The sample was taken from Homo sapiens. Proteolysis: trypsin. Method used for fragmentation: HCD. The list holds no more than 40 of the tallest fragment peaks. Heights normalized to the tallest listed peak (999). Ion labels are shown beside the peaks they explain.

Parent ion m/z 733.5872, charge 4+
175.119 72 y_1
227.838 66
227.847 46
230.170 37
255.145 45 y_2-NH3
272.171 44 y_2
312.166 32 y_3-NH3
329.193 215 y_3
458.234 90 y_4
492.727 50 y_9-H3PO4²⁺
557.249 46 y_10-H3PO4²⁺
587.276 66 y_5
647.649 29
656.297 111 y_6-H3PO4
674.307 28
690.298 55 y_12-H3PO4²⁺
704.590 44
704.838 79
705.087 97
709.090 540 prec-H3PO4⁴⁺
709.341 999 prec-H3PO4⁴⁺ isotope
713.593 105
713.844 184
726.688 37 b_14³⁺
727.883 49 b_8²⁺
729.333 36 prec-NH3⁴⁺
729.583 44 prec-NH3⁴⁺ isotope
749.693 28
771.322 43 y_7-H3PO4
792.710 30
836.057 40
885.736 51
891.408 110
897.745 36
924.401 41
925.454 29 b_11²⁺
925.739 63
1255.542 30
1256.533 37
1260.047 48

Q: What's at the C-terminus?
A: That is arginine (R).

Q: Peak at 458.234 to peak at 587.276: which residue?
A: Gap: 129.042 | Match: glutamate (E) | Residue mass: 129.043

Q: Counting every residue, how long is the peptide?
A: It has 20 residues.

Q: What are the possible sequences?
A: {"(tmtpro)-GESAEDK(tmtpro)EHEEGRDS(ph)EEGPR": "firm"}

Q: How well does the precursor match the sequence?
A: Taking 733.5867 as the calculated m/z, the error equals +0.7 ppm.